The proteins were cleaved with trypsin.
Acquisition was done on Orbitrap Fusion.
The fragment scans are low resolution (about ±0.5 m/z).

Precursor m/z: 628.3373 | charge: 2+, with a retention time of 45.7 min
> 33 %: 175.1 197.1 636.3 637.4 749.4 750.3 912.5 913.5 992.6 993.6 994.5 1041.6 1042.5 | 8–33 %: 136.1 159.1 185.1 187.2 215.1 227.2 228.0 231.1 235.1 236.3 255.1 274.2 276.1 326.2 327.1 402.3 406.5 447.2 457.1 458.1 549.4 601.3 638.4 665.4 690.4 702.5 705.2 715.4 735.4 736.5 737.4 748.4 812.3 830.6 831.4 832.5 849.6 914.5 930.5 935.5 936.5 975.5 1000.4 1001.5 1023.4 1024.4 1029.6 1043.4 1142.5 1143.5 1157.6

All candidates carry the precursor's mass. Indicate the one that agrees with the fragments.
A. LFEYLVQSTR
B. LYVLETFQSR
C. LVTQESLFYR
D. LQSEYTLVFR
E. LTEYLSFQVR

The answer is E. The number of matched b and y ions is 3 for A, 4 for B, 3 for C, 3 for D and 11 for E.

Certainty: 99%
Fragment matches: 136.1 -> imm Y, 175.1 -> y1, 197.1 -> b2-H2O, 215.1 -> b2, 274.2 -> y2, 326.2 -> b3-H2O, 402.3 -> y3, 549.4 -> y4, 636.3 -> y5, 637.4 -> y5 isotope, 749.4 -> y6, 750.3 -> y6 isotope, 912.5 -> y7, 1024.4 -> y8-NH3, 1041.6 -> y8, 1142.5 -> y9, 1143.5 -> y9 isotope